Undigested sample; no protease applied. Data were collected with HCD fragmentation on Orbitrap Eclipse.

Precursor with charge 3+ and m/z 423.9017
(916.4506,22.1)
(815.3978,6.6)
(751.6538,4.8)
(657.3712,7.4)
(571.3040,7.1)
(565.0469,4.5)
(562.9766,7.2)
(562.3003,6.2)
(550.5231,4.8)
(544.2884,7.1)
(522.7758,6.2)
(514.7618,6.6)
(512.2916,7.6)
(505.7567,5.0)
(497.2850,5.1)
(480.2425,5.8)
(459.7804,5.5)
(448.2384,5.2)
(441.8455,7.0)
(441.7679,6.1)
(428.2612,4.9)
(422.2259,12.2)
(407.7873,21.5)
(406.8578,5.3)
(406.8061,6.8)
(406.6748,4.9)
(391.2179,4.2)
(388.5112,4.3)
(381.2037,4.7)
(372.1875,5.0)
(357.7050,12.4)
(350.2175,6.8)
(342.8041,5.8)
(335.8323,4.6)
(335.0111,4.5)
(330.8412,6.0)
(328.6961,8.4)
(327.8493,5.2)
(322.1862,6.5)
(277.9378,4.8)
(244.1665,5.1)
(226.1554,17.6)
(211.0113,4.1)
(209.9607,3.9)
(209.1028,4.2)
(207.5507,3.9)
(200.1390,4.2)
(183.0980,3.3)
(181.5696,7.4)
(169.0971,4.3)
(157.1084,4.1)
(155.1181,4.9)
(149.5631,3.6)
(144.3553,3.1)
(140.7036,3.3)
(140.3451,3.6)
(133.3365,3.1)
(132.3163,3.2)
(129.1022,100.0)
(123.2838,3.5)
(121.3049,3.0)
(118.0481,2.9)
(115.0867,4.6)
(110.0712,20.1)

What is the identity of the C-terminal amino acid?
Leucine or isoleucine, L/I.

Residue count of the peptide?
11 residues in total.

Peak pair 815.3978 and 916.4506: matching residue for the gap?
The gap is 101.0528, which matches threonine (T), residue mass 101.0477.

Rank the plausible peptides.
KPKTSTDRHSL
Match probability: 0.99

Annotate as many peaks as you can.
imm(H) at 110.07; b2 at 226.16; b6 2+ at 322.19; y10 3+ at 381.20; y4 at 512.29; y9 2+ at 522.78; y10-H2O 2+ at 562.30; y10 2+ at 571.30; y7 at 815.40; y8 at 916.45